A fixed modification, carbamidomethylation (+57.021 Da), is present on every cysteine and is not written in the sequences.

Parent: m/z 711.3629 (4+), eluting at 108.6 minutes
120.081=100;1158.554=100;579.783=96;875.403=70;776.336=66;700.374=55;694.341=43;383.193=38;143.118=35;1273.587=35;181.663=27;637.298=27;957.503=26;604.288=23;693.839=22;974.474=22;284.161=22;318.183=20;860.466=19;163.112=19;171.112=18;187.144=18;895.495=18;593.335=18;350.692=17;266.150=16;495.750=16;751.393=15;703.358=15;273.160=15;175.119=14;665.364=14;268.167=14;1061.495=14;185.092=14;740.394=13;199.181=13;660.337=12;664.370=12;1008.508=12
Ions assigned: {"y1 +R": 175.119, "y4 +EHY": 604.288, "y6 +GD": 776.336, "y7 +V": 875.403, "y8 +V": 974.474, "y9 +S": 1061.495, "y10 +P": 1158.554, "y10(2+)": 579.783, "y11 +D": 1273.587, "y11(2+)": 637.298, "y12(2+) +L": 693.839, "b2 +GI": 171.112, "b3 +F": 318.183, "b7": 700.374, "a2": 143.118, "internal PS": 185.092, "internal PSV-H2O": 266.150, "internal PAV": 268.167, "internal PSV": 284.161, "internal PAVD": 383.193, "internal PAVDPL": 593.335, "immonium F": 120.081}
Peptide call: GIFPAVDPLASSSTILDPSVVGDEHYR (prob. 90%)
Formula: C127H196N32O42
Calculated mass: 2841.4185 Da
Share of listed intensity explained: 72%
Bond coverage: 12 of 26
Neutral mass: 2841.422 Da
Order not shown by the fragments: G1-I2, P4-D7, P8-I15, G22-D23, E24-Y26

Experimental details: In terms of species, the sample is from Mycobacterium tuberculosis H37Rv. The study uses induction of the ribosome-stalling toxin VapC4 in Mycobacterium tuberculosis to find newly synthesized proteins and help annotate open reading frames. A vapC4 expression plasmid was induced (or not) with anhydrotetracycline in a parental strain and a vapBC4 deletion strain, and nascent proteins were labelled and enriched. Proteolysis: trypsin. Acquisition was done on Orbitrap Eclipse.